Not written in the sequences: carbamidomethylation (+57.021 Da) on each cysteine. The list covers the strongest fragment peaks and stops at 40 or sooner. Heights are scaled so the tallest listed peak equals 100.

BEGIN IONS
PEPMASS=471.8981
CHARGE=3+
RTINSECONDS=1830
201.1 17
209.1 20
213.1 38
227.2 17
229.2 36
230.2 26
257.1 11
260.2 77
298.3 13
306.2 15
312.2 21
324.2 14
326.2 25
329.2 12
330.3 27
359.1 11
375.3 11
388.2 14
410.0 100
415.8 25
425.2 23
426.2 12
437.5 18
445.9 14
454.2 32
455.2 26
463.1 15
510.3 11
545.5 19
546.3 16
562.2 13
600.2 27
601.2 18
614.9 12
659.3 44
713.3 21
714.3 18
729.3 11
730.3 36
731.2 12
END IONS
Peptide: SVHAEACPHLHR, probability 99%
Mods: only the fixed ones | Elemental formula: C59H92N22O17S | Theoretical neutral mass: 1412.6732 Da | Error: -0.5 ppm | Bond coverage: 8 of 11 | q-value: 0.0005 | Protein's organism: Bacillus subtilis | Peptide ends: one end was not made by the enzyme
Fragment ions: [(213.1, "y3++"), (298.3, "b6++"), (306.2, "b3-H2O+"), (312.2, "y2+"), (324.2, "b3+"), (410.0, "y6++ or y10+++"), (425.2, "y3+"), (445.9, "y7++"), (510.3, "y8++"), (562.2, "y4+"), (659.3, "y5+")]

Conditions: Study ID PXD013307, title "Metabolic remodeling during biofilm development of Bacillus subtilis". Sample source (organism): Bacillus subtilis subsp. subtilis NCIB 3610 = ATCC 6051 = DSM 10. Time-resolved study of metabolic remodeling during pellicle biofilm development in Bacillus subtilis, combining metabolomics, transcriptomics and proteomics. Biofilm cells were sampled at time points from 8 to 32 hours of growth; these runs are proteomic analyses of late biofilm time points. Conditions of this sample: strain: NCIB 3610; material: pellicle biofilm cells; time: 32 h. Digestion of the proteins employed trypsin. Spectra were acquired by HCD fragmentation. MS2 resolution: low (0.5 m/z tolerance).